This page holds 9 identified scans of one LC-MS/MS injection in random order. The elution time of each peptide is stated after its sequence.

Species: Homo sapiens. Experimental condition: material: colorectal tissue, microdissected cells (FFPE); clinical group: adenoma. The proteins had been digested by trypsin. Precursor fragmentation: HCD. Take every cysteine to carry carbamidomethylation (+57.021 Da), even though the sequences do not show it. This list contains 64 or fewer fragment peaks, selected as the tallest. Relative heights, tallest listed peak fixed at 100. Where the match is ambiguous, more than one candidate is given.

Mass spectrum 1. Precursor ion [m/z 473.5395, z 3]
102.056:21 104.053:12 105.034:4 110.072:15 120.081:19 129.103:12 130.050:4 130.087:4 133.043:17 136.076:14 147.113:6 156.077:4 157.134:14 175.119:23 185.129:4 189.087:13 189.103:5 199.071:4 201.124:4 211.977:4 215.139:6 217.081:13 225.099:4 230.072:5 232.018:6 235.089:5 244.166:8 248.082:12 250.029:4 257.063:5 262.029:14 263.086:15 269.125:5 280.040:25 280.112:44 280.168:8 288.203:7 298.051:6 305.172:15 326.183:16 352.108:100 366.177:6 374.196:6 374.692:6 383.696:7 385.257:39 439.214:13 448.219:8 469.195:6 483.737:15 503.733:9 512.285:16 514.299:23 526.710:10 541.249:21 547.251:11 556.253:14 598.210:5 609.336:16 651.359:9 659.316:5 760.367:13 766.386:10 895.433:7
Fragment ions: y1 = 175.119, y2 = 288.203, y3 = 385.257, y4 = 514.299, y5 = 651.359, y5++ = 326.183, y6 = 766.386, y6++ = 383.696, y7 = 895.433, y7++ = 448.219, y9++ = 556.253, y6-H2O++ = 374.692, y7-H2O++ = 439.214, y8-H2O++ = 503.733, y9-H2O++ = 547.251, a1 = 133.043, a2 = 280.112, E immonium = 102.056, H immonium = 110.072, F immonium = 120.081
Proposed peptides: {"CFSEEN[+0.9840]HEPLR": 0.99}
RT: 62.1 min

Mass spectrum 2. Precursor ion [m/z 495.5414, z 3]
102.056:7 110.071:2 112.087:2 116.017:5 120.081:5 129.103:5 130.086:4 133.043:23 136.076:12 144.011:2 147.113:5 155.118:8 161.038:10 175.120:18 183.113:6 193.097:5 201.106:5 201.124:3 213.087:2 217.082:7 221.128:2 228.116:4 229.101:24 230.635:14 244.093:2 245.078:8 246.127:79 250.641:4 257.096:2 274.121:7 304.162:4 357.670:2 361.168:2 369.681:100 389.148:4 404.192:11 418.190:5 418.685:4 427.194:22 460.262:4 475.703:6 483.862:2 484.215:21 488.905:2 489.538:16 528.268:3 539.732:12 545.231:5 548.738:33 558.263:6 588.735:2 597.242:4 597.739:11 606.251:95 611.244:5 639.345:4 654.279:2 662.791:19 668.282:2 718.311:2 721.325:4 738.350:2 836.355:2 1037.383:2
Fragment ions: y1 = 175.120, y2 = 304.162, y3 = 460.262, y3++ = 230.635, y5 = 738.350, y5++ = 369.681, y6++ = 427.194, y7++ = 484.215, y8++ = 548.738, y9++ = 606.251, y10++ = 662.791, b2 = 274.121, b3 = 389.148, y4-NH3 = 558.263, y5-NH3 = 721.325, y5-NH3++ = 361.168, y6-NH3 = 836.355, y6-H2O++ = 418.190, y6-NH3++ = 418.685, y7-NH3++ = 475.703, y8-H2O++ = 539.732, y9-H2O++ = 597.242, y9-NH3++ = 597.739, y10-NH3++ = 654.279, a1 = 133.043, a2 = 246.127, precursor-H2O+++ = 489.538, internal-DE-CO = 217.082, internal-EN = 244.093, internal-DE = 245.078, E immonium = 102.056, R-NH3 immonium = 112.087, Y immonium = 136.076
Proposed peptides: {"CLDENN[+0.9840]YDRER": 0.99}
RT: 48.9 min

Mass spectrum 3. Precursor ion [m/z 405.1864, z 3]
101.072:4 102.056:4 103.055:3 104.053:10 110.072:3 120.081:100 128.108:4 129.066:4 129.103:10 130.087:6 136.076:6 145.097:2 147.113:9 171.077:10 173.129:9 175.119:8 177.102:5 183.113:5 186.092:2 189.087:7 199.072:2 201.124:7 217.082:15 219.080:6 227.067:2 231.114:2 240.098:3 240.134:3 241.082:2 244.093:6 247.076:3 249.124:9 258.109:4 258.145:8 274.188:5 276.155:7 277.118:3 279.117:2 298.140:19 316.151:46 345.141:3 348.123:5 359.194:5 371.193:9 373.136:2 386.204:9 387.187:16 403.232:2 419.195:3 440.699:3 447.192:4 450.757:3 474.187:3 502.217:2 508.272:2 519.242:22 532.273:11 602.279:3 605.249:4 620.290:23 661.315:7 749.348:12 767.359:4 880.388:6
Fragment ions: y1 = 147.113, y2 = 276.155, y4 = 519.242, y5 = 620.290, y6 = 767.359, b2 = 201.124, b3 = 316.151, b4 = 447.192, y1-H2O = 129.103, y1-NH3 = 130.087, y2-H2O = 258.145, y3-H2O = 386.204, y3-NH3 = 387.187, y4-NH3 = 502.217, y5-H2O = 602.279, y6-H2O = 749.348, y7-H2O = 880.388, y7-H2O++ = 440.699, b2-H2O = 183.113, b3-H2O = 298.140, a2 = 173.129, a4 = 419.195, internal-TD-CO = 189.087, internal-TD-H2O = 199.072, internal-TD = 217.082, internal-DM-CO = 219.080, internal-FT-H2O = 231.114, internal-QE-H2O = 240.098, internal-DQ = 244.093, internal-DM = 247.076, internal-FT = 249.124, internal-QE = 258.109, internal-MF = 279.117, internal-TDQ = 345.141, internal-TDM = 348.123, internal-DQE = 373.136, internal-TDQE = 474.187, Q immonium = 101.072, E immonium = 102.056, M immonium = 104.053, F immonium = 120.081
Proposed peptides: {"VTDMFTDQEK": 0.99}
RT: 76.0 min

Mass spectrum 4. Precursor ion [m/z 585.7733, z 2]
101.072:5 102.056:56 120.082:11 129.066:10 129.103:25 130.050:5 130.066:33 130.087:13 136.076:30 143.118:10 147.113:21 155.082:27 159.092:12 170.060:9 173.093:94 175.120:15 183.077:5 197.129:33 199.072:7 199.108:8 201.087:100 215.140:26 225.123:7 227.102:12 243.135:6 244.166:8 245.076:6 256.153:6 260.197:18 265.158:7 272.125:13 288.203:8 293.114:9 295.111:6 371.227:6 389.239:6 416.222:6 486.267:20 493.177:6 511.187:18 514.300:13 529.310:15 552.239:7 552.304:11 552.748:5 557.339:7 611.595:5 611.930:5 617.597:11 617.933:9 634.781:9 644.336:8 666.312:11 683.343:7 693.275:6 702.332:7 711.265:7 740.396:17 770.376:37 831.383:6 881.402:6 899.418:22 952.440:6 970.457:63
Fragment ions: y1 = 147.113, y2 = 260.197, y3 = 389.239, y4 = 552.304, y5 = 683.343, y6 = 770.376, y7 = 899.418, y8 = 970.457, b2 = 201.087, b3 = 272.125, y1-H2O = 129.103, y1-NH3 = 130.087, y3-H2O = 371.227, y5-NH3 = 666.312, y7-H2O = 881.402, y8-H2O = 952.440, b2-H2O = 183.077, a2 = 173.093, internal-Q[+0.9840]I-CO = 215.140, internal-Q[+0.9840]I = 243.135, internal-YQ[+0.9840] = 293.114, internal-MY = 295.111, internal-ESMY = 511.187, E immonium = 102.056, Y immonium = 136.076
Proposed peptides: {"AEAESMYQ[+0.9840]IK": 0.99}
RT: 76.3 min

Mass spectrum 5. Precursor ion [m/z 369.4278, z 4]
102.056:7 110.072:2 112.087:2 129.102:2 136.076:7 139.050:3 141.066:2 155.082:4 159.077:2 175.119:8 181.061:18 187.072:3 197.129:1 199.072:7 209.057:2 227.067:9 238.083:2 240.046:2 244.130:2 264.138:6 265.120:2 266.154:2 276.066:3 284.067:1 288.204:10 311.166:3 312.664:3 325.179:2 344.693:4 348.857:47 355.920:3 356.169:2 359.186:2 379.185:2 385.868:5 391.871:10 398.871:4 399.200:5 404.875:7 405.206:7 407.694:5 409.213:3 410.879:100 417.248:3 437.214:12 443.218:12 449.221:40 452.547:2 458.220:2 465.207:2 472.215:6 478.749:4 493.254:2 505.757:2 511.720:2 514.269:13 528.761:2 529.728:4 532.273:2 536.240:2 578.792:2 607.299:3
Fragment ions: y1 = 175.119, y2 = 288.204, y3 = 417.248, y4 = 532.273, y5++ = 344.693, y6++ = 409.213, y7+++ = 325.179, y8+++ = 348.857, y9+++ = 391.871, y10+++ = 410.879, y11+++ = 449.221, b8++ = 472.215, b9++ = 529.728, y4-H2O = 514.269, y7-NH3++ = 478.749, y9-NH3++ = 578.792, y10-NH3++ = 607.299, b2-H2O = 227.067, a1 = 102.056, internal-GE-CO = 159.077, internal-GE = 187.072, R-NH3 immonium = 112.087
Proposed peptides: {"EDGEARERDEIR": 0.99}
RT: 31.8 min

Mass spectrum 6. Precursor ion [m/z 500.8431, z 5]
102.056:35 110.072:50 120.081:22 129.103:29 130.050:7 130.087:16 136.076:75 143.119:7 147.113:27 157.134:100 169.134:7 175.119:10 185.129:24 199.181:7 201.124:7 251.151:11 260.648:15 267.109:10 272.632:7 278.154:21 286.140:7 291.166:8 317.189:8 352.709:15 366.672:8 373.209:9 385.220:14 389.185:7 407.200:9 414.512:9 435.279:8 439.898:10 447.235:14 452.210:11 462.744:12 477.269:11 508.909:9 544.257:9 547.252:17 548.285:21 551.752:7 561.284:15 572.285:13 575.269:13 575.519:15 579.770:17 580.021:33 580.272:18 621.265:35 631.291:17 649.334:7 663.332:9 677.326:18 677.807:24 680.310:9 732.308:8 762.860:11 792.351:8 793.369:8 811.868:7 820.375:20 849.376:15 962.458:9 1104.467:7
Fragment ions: y1 = 147.113, y2 = 278.154, y3 = 407.200, y4 = 544.257, y4++ = 272.632, y5 = 631.291, y6++ = 366.672, y9 = 1104.467, y10++ = 621.265, y10+++ = 414.512, y11++ = 677.807, y11+++ = 452.210, y13++ = 762.860, y13+++ = 508.909, y14++ = 820.375, y14+++ = 547.252, b2 = 185.129, y1-H2O = 129.103, y1-NH3 = 130.087, y3-H2O = 389.185, y14-NH3++ = 811.868, a2 = 157.134, internal-LH = 251.151, internal-HE = 267.109, internal-DGI = 286.140, internal-IRD = 385.220, internal-IRDY = 548.285, E immonium = 102.056, H immonium = 110.072, Y immonium = 136.076
Proposed peptides: {"ALIRDYEDGILHENETSHEMK": 0.99}
RT: 102.8 min

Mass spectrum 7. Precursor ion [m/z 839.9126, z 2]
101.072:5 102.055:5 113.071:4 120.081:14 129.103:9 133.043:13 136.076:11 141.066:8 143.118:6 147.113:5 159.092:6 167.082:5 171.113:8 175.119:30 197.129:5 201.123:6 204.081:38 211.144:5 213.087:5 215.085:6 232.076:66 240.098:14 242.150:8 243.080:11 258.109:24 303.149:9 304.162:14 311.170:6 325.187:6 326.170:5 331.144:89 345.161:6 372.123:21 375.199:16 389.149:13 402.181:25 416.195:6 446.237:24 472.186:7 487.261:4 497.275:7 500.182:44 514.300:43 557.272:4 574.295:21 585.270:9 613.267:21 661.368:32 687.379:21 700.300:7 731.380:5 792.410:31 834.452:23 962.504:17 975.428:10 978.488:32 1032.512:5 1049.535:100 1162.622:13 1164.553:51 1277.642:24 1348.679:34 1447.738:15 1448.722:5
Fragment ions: y1 = 175.119, y2 = 304.162, y4 = 514.300, y5 = 661.368, y6 = 792.410, y7 = 978.488, y8 = 1049.535, y9 = 1164.553, y10 = 1277.642, y11 = 1348.679, y12 = 1447.738, b2 = 232.076, b3 = 331.144, b4 = 402.181, y4-NH3 = 497.275, a1 = 133.043, a2 = 204.081, a3 = 303.149, internal-AV-CO = 143.118, internal-AV = 171.113, internal-PL = 211.144, internal-AVA = 242.150, E immonium = 102.055, F immonium = 120.081, W immonium = 159.092
Proposed peptides: {"CAVALDAWMFPLER": 0.99}
RT: 211.1 min

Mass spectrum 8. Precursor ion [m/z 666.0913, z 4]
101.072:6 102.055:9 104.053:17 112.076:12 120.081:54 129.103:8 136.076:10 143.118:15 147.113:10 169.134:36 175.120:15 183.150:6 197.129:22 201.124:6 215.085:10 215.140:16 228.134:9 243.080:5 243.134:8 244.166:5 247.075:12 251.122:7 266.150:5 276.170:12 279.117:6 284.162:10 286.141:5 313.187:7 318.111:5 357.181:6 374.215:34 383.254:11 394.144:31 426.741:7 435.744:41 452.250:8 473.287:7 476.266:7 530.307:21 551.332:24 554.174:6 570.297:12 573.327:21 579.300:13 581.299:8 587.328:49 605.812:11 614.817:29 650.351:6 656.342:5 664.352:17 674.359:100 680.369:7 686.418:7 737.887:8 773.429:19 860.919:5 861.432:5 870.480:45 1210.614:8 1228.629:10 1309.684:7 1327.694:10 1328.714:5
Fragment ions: y1 = 175.120, y4 = 374.215, y5 = 473.287, y6 = 530.307, y7 = 587.328, y8 = 674.359, y9 = 773.429, y10 = 870.480, y10++ = 435.744, b10++ = 579.300, b11 = 1228.629, b11++ = 614.817, b12 = 1327.694, b12++ = 664.352, b13++ = 737.887, b15++ = 860.919, y7-NH3 = 570.297, y10-H2O++ = 426.741, b8-H2O++ = 476.266, b11-H2O = 1210.614, b11-H2O++ = 605.812, b12-H2O = 1309.684, internal-PV-CO = 169.134, internal-PV = 197.129, internal-GAV = 228.134, internal-MD = 247.075, internal-FM-CO = 251.122, internal-PVS-H2O = 266.150, internal-FM = 279.117, internal-PVS = 284.162, internal-MDA = 318.111, internal-FMD = 394.144, E immonium = 102.055, M immonium = 104.053, F immonium = 120.081
Proposed peptides: {"[+42.0106]-ELAKEVEKMGAVFMDAPVSGGVGAAR": 0.98}
RT: 210.1 min

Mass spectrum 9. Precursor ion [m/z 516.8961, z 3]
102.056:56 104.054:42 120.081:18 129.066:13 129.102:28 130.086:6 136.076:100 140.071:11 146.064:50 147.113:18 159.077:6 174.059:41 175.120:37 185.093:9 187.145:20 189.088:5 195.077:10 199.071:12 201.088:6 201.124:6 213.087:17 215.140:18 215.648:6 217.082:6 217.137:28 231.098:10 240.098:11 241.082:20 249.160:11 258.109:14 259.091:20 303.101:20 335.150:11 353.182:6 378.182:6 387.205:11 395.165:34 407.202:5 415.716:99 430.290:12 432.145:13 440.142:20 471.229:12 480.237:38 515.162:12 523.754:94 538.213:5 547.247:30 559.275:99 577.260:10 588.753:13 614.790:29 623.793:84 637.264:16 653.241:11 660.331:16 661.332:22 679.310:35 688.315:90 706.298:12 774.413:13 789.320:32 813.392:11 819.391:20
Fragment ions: y1 = 175.120, y3 = 430.290, y3++ = 215.648, y7++ = 387.205, y8++ = 415.716, y9++ = 480.237, y10++ = 523.754, y11++ = 559.275, y12++ = 623.793, y13++ = 688.315, b1 = 174.059, b2 = 303.101, b3 = 432.145, y8-NH3 = 813.392, y8-NH3++ = 407.202, y9-H2O++ = 471.229, y12-H2O++ = 614.790, y13-H2O++ = 679.310, a1 = 146.064, internal-AS = 159.077, internal-SE-CO = 189.088, internal-SE-H2O = 199.071, internal-EA = 201.088, internal-SE = 217.082, internal-EE-CO = 231.098, internal-EE-H2O = 241.082, internal-EE = 259.091, E immonium = 102.056, M immonium = 104.054
Proposed peptides: {"[+42.0106]-MEEASEGGGNDRVR": 0.99}
RT: 59.4 min